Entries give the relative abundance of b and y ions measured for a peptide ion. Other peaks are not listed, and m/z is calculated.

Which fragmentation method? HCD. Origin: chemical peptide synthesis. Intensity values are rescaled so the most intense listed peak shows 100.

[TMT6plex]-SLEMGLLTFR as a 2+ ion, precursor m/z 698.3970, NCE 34
175.119 100 y1
317.202 59 b1
322.187 17 y2
423.235 15 y3
430.286 30 b2
536.319 10 y4
559.329 76 b3
649.403 7 y5
690.369 30 b4
706.425 27 y6
747.391 72 b5
837.465 53 y7
860.475 97 b6
966.508 27 y8
973.559 50 b7
1074.607 25 b8
1079.592 34 y9
1221.675 15 b9

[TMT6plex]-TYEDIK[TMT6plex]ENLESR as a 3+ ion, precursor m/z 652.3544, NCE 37
175.119 33 y1
262.151 100 y2
331.218 20 b1
391.194 5 y3
494.281 11 b2
504.278 5 y4
552.814 5 y7²⁺
604.850 21 b6²⁺
609.356 76 y8²⁺
618.321 17 y5
623.324 14 b3
666.870 9 y9²⁺
669.371 21 b7²⁺
726.393 38 b8²⁺
731.391 5 y10²⁺
738.351 72 b4
747.363 9 y6
782.935 15 b9²⁺
812.923 14 y11²⁺
847.456 35 b10²⁺
851.435 8 b5
890.972 31 b11²⁺
1104.621 3 y7

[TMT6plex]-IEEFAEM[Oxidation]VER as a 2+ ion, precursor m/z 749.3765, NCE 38
175.119 100 y1
304.162 9 y2
343.254 51 b1
403.230 17 y3
472.297 35 b2
550.265 3 y4
601.339 53 b3
748.408 55 b4
819.445 53 b5
897.413 6 y7
948.488 63 b6
1155.499 4 y9

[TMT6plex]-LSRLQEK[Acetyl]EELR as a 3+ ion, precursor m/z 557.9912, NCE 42
175.119 100 y1
288.203 98 y2
293.697 13 b3²⁺
343.254 27 b1
358.701 3 y5²⁺
414.269 3 b5²⁺
417.246 21 y3
430.286 17 b2
478.790 14 b6²⁺
546.288 23 y4
563.843 15 b7²⁺
628.364 15 b8²⁺
692.885 9 b9²⁺
699.471 3 b4
716.394 21 y5
845.436 12 y6
973.495 5 y7

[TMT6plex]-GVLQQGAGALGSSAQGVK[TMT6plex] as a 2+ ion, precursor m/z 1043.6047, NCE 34
287.192 24 b1
376.276 100 y1
386.260 74 b2
475.344 23 y2
499.344 82 b3
532.366 66 y3
627.403 76 b4
660.424 32 y4
731.461 18 y5
755.461 60 b5
812.483 30 b6
818.493 21 y6
883.520 56 b7
905.525 15 y7
940.541 24 b8
962.547 62 y8
1011.578 51 b9
1075.631 26 y9
1124.662 37 b10
1146.668 10 y10
1203.689 45 y11
1268.716 9 b12
1274.727 19 y12
1331.748 51 y13
1426.785 8 b14
1459.807 18 y14
1587.865 14 y15

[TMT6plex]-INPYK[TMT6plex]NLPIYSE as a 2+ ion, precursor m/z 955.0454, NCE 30
148.060 2 y1
235.092 3 y2
343.254 29 b1
398.156 11 y3
457.297 30 b2
554.350 3 b3
594.861 29 b6²⁺
608.293 31 y5
651.403 100 b7²⁺
699.929 12 b8²⁺
717.413 4 b4
721.377 4 y6
756.471 70 b9²⁺
838.003 44 b10²⁺
881.519 20 b11²⁺
1074.671 3 b5
1188.714 7 b6
1192.677 2 y8
1301.798 15 b7
1452.794 6 y10

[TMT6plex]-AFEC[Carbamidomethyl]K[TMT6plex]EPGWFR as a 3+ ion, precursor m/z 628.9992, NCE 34
175.119 36 y1
301.207 18 b1
547.807 9 b5²⁺
577.318 9 b3
612.328 100 b6²⁺
654.840 9 y8²⁺
662.341 45 y5
689.365 27 b8²⁺
782.405 18 b9²⁺
792.895 9 y10²⁺
855.939 18 b10²⁺

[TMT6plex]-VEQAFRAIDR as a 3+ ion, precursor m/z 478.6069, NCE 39
175.119 100 y1
290.146 7 y2
315.688 2 y5²⁺
329.239 18 b1
389.222 2 y6²⁺
403.230 8 y3
424.741 3 y7²⁺
458.281 28 b2
474.267 25 y4
480.777 13 b6²⁺
488.770 13 y8²⁺
516.295 6 b7²⁺
553.291 7 y9²⁺
572.837 4 b8²⁺
586.340 17 b3
630.351 22 b9²⁺
657.377 12 b4
804.445 3 b5
1105.575 2 y9

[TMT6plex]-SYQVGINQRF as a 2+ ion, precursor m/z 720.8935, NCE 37
166.086 22 y1
317.202 48 b1
322.187 19 y2
480.266 48 b2
608.324 100 b3
638.354 48 b9²⁺
677.373 20 y5
707.393 46 b4
734.394 31 y6
764.414 87 b5
833.463 22 y7
877.498 37 b6
961.521 35 y8
991.541 31 b7
1124.585 28 y9

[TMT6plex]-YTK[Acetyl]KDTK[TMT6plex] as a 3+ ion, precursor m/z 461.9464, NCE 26
376.276 71 y1
396.744 100 b4²⁺
454.258 47 b5²⁺
477.323 58 y2
504.782 12 b6²⁺
592.350 100 y3

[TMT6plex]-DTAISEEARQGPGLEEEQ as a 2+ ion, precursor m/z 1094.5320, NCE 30
147.076 3 y1
276.119 3 y2
345.197 100 b1
446.245 30 b2
517.282 60 b3
601.814 11 b9²⁺
630.366 60 b4
665.844 6 b10²⁺
694.354 9 b11²⁺
717.398 18 b5
742.881 3 b12²⁺
771.391 8 b13²⁺
801.362 18 y7
827.934 31 b14²⁺
846.441 25 b6
858.384 12 y8
892.455 66 b15²⁺
956.976 53 b16²⁺
975.483 41 b7
986.443 8 y9
1021.497 85 b17²⁺
1046.520 16 b8
1142.544 11 y10
1202.621 12 b9
1213.581 41 y11
1330.680 7 b10
1342.623 13 y12
1387.702 6 b11
1471.666 8 y13
1558.698 33 y14
1654.860 3 b14
1671.782 8 y15
1742.819 8 y16
1843.867 14 y17

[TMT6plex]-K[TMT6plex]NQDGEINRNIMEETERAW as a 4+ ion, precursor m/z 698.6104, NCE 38
205.097 37 y1
276.134 19 y2
294.218 20 b1²⁺
351.239 15 b2²⁺
415.268 15 b3²⁺
432.235 29 y3
472.782 100 b4²⁺
501.293 14 b5²⁺
505.288 31 b9³⁺
543.302 22 b10³⁺
561.278 7 y4
565.814 93 b6²⁺
580.997 14 b11³⁺
587.428 7 b1
622.356 37 b7²⁺
624.677 15 b12³⁺
662.326 32 y5
667.691 25 b13³⁺
679.377 32 b8²⁺
710.705 36 b14³⁺
744.388 14 b15³⁺
774.865 3 y12²⁺
787.402 42 b16³⁺
791.368 27 y6
831.407 25 y13²⁺
920.411 32 y7
924.439 51 y15²⁺
936.512 3 b12²⁺
944.557 3 b4
981.952 7 y16²⁺
1001.033 3 b13²⁺
1051.451 31 y8
1065.554 5 b14²⁺
1103.003 8 y18²⁺
1164.535 10 y9
1278.578 12 y10

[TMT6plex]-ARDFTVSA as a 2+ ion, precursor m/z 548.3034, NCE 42
177.087 100 y2
276.155 3 y3
301.207 11 b1
360.206 27 b4²⁺
410.729 68 b5²⁺
457.308 10 b2
460.264 27 b6²⁺
503.780 29 b7²⁺
572.335 13 b3
719.404 11 b4
795.400 3 y7
820.451 29 b5
919.520 6 b6